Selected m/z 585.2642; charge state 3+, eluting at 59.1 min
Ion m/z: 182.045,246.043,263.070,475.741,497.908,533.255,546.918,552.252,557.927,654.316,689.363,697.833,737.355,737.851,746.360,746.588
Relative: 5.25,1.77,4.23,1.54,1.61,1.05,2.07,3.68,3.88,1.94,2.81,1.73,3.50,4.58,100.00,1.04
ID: DM[Oxidation]PSLEDNFYEHLK
Match probability: 0.90
Modified residues: oxidation on M2
Calculated monoisotopic mass: 1752.7665 Da
Cleavages seen: 7 of 13
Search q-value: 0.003
Taxon: Plasmodium falciparum
Fragment matches:
- b2+, 263.07
- y7++, 475.74
- y12+++, 497.91
- y8++, 533.26
- y13+++, 546.92
- y10++, 654.32
- y5+, 689.36
- y11++, 697.83
- y12-H2O++, 737.36
- y12-NH3++, 737.85
- y12++, 746.36

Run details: Biological source: Plasmodium falciparum 3D7. Sample details: material: schizonts (in human erythrocytes); extract: anti-HA immunoprecipitate, SDS-PAGE gel band; fraction: gel band J. For digestion, trypsin was used. The peptide ions were fragmented by CID; the mass spectrometer was Orbitrap Fusion Lumos.